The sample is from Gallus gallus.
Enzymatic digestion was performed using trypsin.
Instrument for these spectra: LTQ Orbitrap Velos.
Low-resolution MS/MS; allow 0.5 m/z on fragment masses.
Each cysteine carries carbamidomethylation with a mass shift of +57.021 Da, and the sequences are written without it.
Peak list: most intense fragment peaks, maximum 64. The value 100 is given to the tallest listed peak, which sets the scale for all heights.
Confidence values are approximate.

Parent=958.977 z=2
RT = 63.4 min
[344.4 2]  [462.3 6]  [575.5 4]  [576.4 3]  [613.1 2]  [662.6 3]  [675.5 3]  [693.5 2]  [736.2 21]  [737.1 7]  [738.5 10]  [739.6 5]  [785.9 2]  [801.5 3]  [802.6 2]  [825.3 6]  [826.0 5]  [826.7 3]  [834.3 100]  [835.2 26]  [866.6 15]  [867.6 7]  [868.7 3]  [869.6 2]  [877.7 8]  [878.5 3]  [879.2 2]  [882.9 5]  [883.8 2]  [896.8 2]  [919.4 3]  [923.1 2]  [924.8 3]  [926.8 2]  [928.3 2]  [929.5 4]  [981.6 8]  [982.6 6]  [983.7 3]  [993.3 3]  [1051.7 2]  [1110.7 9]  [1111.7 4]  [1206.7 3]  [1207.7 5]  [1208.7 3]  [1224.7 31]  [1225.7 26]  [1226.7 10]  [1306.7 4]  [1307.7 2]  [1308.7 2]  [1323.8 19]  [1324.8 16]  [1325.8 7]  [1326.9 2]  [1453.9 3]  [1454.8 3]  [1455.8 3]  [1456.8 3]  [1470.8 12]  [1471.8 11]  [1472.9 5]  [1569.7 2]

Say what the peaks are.
462.3 y3 | 575.5 y4 | 738.5 y5 | 866.6 y6 | 981.6 y7 | 1110.7 y8 | 1224.7 y9 | 1323.8 y10 | 662.6 y10++ | 1470.8 y11 | 736.2 y11++ | 834.3 y13++ | 877.7 y14++ | 693.5 b6 | 1051.7 b9 | 1455.8 b12 | 1206.7 y9-H2O | 1207.7 y9-NH3 | 1306.7 y10-NH3 | 1453.9 y11-NH3 | 675.5 b6-H2O | 739.6 y5 M+1 | 867.6 y6 M+1 | 982.6 y7 M+1 | 1111.7 y8 M+1 | 1208.7 y9-NH3 M+1 | 1225.7 y9 M+1 | 1307.7 y10-NH3 M+1 | 1324.8 y10 M+1 | 1456.8 b12 M+1 | 1471.8 y11 M+1

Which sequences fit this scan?
YSPVFVNEDKYITWR (high)

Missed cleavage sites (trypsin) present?
n = 1; after K10.

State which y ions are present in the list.
y3, y4, y5, y6, y7, y8, y9, y10, y11, y13 and y14.